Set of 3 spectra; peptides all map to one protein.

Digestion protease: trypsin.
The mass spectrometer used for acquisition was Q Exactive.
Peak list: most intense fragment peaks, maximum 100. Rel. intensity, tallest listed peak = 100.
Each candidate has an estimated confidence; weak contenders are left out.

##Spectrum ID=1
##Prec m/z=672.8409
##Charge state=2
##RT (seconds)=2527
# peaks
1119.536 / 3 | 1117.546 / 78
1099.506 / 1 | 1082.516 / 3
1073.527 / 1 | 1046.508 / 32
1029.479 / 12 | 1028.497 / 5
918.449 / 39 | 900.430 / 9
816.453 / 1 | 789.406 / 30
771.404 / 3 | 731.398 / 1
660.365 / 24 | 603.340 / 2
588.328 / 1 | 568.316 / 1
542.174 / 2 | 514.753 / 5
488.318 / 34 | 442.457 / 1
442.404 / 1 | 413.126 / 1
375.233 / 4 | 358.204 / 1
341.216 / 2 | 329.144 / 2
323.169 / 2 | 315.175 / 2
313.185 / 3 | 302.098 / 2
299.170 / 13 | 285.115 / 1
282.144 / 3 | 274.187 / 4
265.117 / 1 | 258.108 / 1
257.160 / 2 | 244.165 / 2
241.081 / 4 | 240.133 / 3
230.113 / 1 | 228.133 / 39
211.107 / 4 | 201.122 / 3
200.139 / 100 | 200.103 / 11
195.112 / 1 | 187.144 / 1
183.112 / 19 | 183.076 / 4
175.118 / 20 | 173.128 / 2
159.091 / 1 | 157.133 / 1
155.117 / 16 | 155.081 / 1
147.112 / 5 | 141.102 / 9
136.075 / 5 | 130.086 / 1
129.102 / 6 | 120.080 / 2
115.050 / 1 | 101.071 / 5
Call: NIAQEEGDLTVR (99%)
Peak identities: 101.071 is immonium Q | 173.128 is internal-TV-CO | 175.118 is y1 | 183.112 is internal-TV-H2O | 200.103 is internal-AQ | 200.139 is a2 | 201.122 is internal-TV | 211.107 is b2-NH3 | 228.133 is b2 | 230.113 is internal-QE-CO | 257.160 is y2-NH3 | 258.108 is internal-QE | 274.187 is y2 | 282.144 is b3-NH3 | 299.170 is b3 | 302.098 is internal-EGD | 313.185 is internal-IAQ | 329.144 is internal-AQE | 358.204 is y3-NH3 | 375.233 is y3 | 488.318 is y4 | 514.753 is y9-H2O²⁺ | 603.340 is y5 | 660.365 is y6 | 771.404 is y7-H2O | 789.406 is y7 | 918.449 is y8 | 1028.497 is y9-H2O | 1029.479 is y9-NH3 | 1046.508 is y9 | 1117.546 is y10

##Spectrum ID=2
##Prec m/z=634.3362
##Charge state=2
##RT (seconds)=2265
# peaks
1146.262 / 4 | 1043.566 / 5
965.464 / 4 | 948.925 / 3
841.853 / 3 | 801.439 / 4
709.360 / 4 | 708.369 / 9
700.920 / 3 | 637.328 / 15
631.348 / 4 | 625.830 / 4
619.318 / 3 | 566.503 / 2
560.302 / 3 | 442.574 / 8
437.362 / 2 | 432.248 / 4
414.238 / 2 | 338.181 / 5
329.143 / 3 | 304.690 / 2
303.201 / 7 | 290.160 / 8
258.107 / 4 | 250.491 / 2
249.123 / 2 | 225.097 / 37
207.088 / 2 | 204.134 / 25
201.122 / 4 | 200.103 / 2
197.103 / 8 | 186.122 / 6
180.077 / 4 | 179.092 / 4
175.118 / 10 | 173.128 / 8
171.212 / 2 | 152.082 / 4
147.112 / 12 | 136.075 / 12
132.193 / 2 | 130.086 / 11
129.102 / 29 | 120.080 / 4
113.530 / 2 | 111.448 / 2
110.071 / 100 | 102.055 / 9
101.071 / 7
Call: HSIEGLAQEVGK (99%)
Peak identities: 101.071 is immonium Q | 102.055 is immonium E | 110.071 is immonium H | 129.102 is y1-H2O | 130.086 is y1-NH3 | 147.112 is y1 | 173.128 is internal-SI-CO | 186.122 is y2-H2O | 197.103 is a2 | 200.103 is internal-AQ | 201.122 is internal-SI | 204.134 is y2 | 207.088 is b2-H2O | 225.097 is b2 | 258.107 is internal-QE | 303.201 is y3 | 329.143 is internal-AQE | 338.181 is b3 | 432.248 is y4 | 560.302 is y5 | 619.318 is b6-H2O | 637.328 is b6 | 708.369 is b7 | 801.439 is y8 | 965.464 is b9 | 1043.566 is y10

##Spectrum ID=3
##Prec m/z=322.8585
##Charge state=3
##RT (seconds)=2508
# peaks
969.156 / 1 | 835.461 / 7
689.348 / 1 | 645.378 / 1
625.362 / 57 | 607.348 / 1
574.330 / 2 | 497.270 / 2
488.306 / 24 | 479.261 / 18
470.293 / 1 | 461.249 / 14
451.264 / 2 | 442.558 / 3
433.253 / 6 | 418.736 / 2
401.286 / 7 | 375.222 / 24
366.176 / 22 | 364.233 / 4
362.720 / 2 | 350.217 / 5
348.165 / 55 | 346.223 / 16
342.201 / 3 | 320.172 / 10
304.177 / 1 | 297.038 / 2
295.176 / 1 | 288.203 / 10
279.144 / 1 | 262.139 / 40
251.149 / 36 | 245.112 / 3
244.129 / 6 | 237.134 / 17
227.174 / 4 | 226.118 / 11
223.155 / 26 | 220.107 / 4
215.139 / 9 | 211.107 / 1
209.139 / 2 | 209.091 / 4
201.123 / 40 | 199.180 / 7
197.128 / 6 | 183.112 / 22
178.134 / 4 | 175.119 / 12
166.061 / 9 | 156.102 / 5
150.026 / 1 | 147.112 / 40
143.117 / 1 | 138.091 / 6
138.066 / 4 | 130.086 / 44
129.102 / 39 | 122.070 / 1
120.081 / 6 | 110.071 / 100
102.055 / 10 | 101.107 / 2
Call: IEVHLLDK (99%)
Peak identities: 101.107 is immonium K | 102.055 is immonium E | 110.071 is immonium H | 129.102 is y1-H2O | 130.086 is y1-NH3 | 147.112 is y1 | 199.180 is internal-LL-CO | 209.139 is internal-VH-CO | 215.139 is a2 | 223.155 is internal-HL-CO | 227.174 is internal-LL | 237.134 is internal-VH | 244.129 is y2-H2O | 245.112 is y2-NH3 | 251.149 is internal-HL | 262.139 is y2 | 304.177 is y5-H2O²⁺ | 342.201 is b3 | 348.165 is internal-EVH-H2O | 350.217 is internal-VHL | 362.720 is y6²⁺ | 364.233 is internal-HLL | 366.176 is internal-EVH | 375.222 is y3 | 451.264 is a4 | 461.249 is b4-H2O | 470.293 is y4-H2O | 479.261 is b4 | 488.306 is y4 | 574.330 is b5-H2O | 607.348 is y5-H2O | 625.362 is y5 | 835.461 is y7-H2O

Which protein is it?
Methyl-accepting chemotaxis protein (HMPREF9195_00648, A0AA87THF8, Treponema medium).

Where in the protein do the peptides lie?
IEVHLLDK (42-49), NIAQEEGDLTVR (324-335), HSIEGLAQEVGK (682-693).

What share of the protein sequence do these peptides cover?
Residue count: 32 covered of 697 total (5%).